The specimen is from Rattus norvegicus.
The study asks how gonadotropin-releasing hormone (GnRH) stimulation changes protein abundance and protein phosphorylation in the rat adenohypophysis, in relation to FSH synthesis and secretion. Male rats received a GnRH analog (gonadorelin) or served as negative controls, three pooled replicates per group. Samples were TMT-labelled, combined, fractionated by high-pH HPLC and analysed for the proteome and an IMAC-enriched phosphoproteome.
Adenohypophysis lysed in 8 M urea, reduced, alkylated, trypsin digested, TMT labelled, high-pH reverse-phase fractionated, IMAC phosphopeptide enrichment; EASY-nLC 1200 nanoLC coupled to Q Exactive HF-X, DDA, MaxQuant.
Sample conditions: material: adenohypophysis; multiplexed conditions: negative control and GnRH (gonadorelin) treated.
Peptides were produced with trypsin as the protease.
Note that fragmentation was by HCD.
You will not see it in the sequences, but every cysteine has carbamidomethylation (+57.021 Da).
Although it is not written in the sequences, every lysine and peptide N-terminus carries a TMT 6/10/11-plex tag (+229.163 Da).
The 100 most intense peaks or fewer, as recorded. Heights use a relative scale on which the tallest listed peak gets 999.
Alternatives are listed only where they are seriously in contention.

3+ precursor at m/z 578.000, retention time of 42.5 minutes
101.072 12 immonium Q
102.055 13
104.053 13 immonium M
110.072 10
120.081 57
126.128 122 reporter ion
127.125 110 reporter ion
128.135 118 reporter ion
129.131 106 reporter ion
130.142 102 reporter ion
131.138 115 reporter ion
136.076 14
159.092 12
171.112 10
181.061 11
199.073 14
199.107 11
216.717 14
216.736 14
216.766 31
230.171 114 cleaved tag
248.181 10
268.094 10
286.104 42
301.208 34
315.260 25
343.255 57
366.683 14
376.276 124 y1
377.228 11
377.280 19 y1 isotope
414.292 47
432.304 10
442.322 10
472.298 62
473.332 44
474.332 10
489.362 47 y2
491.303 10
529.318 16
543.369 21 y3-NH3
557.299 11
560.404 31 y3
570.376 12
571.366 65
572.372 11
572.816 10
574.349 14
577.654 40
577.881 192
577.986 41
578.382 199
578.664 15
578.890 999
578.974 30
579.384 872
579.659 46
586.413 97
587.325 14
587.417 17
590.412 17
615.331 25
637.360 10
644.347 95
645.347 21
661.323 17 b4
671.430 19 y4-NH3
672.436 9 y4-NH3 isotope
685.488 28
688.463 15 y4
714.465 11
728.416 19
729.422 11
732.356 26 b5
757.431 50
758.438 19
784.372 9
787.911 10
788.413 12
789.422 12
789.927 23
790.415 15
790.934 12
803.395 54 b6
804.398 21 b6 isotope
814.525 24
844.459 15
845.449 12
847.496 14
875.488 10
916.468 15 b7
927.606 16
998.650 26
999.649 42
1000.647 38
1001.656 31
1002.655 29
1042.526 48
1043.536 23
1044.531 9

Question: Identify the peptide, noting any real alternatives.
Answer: DAMNAAIQQAIK
Confidence in the match: confident, 99%

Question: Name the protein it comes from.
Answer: Cytoplasmic 60S subunit biogenesis factor ZNF622 (Znf622, Q7TM96), residues 126 to 137 (other genes whose proteins hold it: 3).

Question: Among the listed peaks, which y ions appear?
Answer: y1, y2, y3 and y4.

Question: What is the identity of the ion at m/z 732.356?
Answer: m/z 732.356 is due to b5, that is, the first 5 residues (DAMNA), charge 1+.

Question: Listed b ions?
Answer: b4, b5, b6 and b7.